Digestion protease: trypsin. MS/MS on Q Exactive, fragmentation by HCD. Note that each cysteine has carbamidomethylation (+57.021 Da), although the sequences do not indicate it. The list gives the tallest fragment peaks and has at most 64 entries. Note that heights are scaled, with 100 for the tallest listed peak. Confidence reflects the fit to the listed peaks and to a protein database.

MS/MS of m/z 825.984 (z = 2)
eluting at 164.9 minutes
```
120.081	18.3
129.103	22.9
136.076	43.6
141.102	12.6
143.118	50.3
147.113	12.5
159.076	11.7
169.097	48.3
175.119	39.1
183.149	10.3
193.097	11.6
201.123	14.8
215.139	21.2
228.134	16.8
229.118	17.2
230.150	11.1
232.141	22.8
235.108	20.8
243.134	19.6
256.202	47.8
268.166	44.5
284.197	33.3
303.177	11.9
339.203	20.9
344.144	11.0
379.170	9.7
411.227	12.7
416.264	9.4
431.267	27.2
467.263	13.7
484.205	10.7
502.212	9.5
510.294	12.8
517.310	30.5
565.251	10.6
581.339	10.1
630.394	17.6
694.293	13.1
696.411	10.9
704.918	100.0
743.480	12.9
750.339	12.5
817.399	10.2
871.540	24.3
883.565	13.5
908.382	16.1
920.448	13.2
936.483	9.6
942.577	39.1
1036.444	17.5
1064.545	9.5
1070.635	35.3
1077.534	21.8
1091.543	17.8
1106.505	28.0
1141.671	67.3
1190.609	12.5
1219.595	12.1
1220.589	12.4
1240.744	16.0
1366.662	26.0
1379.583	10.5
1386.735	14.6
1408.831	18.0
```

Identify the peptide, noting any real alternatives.
LEPAVAQAQLLTLQR (confidence 0.99)

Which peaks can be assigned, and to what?
  704.92 y13 2+
  1141.67 y10
  268.17 int. PAV
  175.12 y1
  942.58 y8
  1070.64 y9
  517.31 y4
  871.54 y7
  215.14 a2
  339.20 int. PAVA
  243.13 b2
  1408.83 y13
  630.39 y5
  1240.74 y11
  467.26 int. PAVAQ
  743.48 y6
  510.29 b5
  411.23 b4
  303.18 y2
  696.41 y13-NH3 2+
  581.34 b6
  416.26 y3